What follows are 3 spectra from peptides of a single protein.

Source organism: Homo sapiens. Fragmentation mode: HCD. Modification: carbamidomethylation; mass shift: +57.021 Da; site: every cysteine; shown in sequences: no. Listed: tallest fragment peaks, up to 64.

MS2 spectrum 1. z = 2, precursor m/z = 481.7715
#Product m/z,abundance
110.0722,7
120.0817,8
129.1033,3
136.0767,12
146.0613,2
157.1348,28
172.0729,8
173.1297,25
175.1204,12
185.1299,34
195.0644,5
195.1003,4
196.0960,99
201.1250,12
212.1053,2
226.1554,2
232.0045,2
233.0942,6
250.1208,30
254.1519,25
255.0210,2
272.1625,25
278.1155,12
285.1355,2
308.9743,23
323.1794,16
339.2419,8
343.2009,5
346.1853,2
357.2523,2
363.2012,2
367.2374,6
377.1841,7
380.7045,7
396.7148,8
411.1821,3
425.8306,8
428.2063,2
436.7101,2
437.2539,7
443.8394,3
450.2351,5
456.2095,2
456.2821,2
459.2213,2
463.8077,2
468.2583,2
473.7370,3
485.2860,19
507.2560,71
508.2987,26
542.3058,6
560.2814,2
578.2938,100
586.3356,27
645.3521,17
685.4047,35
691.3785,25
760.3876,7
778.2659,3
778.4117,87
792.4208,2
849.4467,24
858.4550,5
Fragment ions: 175.1204 y1+; 363.2012 y3+; 450.2351 y4+; 507.2560 y5+; 578.2938 y6+; 691.3785 y7+; 778.4117 y8+; 849.4467 y9+; 185.1299 b2+; 272.1625 b3+; 456.2821 b5+; 560.2814 y6-H2O+; 380.7045 y8-H2O++; 254.1519 b3-H2O+; 367.2374 b4-H2O+; 157.1348 a2+; 173.1297 SL-CO internal; 201.1250 SL internal; 343.2009 ASLA internal
Matches: {"LASLAGSTSR": "near certain, 99%"}

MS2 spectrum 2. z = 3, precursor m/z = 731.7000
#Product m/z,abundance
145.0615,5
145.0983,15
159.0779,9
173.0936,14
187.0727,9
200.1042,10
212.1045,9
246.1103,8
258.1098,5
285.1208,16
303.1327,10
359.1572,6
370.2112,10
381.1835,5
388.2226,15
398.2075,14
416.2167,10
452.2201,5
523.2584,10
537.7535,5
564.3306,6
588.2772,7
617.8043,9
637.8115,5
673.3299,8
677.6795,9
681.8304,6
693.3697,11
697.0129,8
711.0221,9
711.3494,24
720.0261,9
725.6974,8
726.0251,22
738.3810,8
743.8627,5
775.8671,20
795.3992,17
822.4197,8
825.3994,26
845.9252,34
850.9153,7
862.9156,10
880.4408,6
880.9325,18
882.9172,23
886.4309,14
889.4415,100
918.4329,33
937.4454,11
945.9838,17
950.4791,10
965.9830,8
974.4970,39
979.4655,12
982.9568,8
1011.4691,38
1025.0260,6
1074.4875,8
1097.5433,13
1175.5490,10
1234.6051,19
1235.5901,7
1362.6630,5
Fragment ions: 564.3306 y4+; 693.3697 y5+; 822.4197 y6+; 950.4791 y7+; 1097.5433 y8+; 1234.6051 y9+; 617.8043 y9++; 1362.6630 y10+; 681.8304 y10++; 738.3810 y11++; 795.3992 y12++; 845.9252 y13++; 889.4415 y14++; 945.9838 y15++; 974.4970 y16++; 1025.0260 y17++; 145.0615 b2+; 246.1103 b3+; 303.1327 b4+; 416.2167 b5+; 673.3299 y10-NH3++; 880.4408 y14-H2O++; 880.9325 y14-NH3++; 965.9830 y16-NH3++; 285.1208 b4-H2O+; 398.2075 b5-H2O+; 388.2226 a5+; 725.6974 parent-H2O+++; 726.0251 parent-NH3+++; 159.0779 GT internal; 258.1098 QE internal
Matches: {"SGTGLSTNLQHFQEENFRK": "near certain, 99%"}
Likely co-fragmented peptide: ATGEADVEFVTHEDAVAAM(+15.99)SK [z=3] - 173.0936 b2+; 359.1572 b4+; 381.1835 y3+; 452.2201 y4+; 523.2584 y5+; 1175.5490 y11+

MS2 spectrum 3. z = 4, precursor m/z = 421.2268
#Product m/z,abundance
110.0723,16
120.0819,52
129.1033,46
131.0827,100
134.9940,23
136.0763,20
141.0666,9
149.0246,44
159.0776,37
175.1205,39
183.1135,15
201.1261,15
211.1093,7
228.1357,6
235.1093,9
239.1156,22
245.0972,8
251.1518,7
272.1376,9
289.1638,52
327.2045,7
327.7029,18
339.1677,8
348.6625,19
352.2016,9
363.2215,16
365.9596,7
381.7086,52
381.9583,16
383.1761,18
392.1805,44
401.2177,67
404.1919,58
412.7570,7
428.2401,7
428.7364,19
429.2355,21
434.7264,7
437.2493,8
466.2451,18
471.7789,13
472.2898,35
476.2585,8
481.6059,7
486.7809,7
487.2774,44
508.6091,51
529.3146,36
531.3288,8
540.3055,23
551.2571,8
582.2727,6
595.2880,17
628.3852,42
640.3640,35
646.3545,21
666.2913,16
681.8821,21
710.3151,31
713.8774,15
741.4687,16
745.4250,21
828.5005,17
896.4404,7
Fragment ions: 175.1205 y1+; 401.2177 y3+; 529.3146 y4+; 628.3852 y5+; 741.4687 y6+; 828.5005 y7+; 471.7789 y8++; 540.3055 y9++; 640.3640 y11++; 713.8774 y12++; 476.2585 y12+++; 508.6091 y13+++; 381.7086 y13++++; 159.0776 b2+; 681.8821 y12-CH4SO++; 141.0666 b2-H2O+; 339.1677 b4-CH4SO+; 131.0827 a2+; 228.1357 a3+; 582.2727 PM(+15.99)SLH internal; 110.0723 imm H; 381.9583 y13++++ isotope
Matches: {"SAPM(+15.99)SLHNSLVKPER": "near certain, 99%"}

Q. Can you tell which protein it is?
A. AN1-type zinc finger protein 4 (ZFAND4, Q86XD8).

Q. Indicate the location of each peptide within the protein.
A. SAPMSLHNSLVKPER (478-492), LASLAGSTSR (570-579), SGTGLSTNLQHFQEENFRK (594-612).

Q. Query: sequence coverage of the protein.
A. 44 of 727 amino acid residues (6%).